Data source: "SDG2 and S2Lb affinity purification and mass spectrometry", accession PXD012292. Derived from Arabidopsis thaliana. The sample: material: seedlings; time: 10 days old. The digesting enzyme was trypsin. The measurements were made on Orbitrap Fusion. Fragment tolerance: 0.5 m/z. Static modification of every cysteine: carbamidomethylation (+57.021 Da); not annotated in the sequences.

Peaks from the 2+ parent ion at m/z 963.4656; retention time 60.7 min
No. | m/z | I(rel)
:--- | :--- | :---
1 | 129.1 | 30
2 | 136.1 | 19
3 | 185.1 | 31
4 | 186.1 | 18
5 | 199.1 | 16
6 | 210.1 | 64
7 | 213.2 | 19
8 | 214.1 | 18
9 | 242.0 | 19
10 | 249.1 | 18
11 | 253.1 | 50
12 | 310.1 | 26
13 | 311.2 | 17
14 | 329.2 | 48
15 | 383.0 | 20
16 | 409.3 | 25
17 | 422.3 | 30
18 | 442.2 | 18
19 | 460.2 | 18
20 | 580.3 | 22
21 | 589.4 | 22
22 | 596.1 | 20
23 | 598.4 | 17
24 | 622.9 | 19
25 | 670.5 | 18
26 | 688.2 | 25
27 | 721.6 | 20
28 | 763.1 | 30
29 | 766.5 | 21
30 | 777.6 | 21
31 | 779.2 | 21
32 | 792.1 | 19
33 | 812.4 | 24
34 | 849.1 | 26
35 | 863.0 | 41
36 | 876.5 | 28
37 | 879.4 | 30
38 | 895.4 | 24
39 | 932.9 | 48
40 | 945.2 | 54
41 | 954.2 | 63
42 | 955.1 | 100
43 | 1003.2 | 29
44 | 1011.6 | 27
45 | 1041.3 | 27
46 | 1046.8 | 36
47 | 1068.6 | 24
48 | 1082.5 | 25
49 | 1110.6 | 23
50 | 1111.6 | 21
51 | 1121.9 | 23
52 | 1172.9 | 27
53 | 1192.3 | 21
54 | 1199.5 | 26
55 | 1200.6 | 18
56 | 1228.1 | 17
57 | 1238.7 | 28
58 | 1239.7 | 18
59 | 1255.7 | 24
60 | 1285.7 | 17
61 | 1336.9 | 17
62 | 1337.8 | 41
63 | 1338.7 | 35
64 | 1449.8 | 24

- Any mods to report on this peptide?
  Yes, it has oxidation on M5 and oxidation on M10.

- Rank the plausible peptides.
  NDVLM[Oxidation]VQVEM[Oxidation]EAISSTK, very high, 99%

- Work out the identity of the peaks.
  p-H2O++ = 954.2, b3 = 329.2, y12 = 1337.8, y12 isotope = 1338.7, y4 = 422.3, y1-H2O = 129.1, y11 = 1238.7, y9 = 1011.6, y15++ = 849.1, y10 = 1110.6, b5 or y6-NH3 = 589.4, y10 isotope = 1111.6, b2-NH3 = 213.2, b6-H2O = 670.5, b4 = 442.2, y11 isotope = 1239.7

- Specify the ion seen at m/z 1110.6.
  The annotation at m/z 1110.6 is y10, which stands for the last 10 residues (VEMEAISSTK), charge 1+.

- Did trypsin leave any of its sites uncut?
  Missed sites: 0.